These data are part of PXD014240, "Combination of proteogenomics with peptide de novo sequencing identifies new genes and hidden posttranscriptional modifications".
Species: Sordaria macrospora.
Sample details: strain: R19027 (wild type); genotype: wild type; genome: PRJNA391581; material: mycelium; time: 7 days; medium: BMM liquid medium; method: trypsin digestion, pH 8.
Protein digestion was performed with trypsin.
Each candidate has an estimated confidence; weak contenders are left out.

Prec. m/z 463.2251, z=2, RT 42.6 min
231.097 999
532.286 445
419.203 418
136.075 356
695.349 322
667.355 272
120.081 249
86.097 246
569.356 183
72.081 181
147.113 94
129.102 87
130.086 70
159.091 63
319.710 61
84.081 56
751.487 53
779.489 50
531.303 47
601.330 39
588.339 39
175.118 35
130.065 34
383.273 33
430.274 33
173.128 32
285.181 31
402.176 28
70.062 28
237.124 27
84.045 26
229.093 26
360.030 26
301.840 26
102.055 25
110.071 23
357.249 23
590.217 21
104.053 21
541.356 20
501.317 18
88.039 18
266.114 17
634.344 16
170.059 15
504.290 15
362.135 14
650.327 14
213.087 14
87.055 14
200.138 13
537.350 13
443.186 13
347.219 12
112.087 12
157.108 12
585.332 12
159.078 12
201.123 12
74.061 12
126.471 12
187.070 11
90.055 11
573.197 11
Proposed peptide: RFDIYPD [0.60]
Observed mass: 924.436 Da
Fragment assignments:
86.097: immonium L/I
88.039: immonium D
112.087: immonium R-NH3
120.081: immonium F
136.075: immonium Y
213.087: y2-H2O
231.097: y2
402.176: b3-NH3
419.203: b3
504.290: a4
532.286: b4
667.355: a5
695.349: b5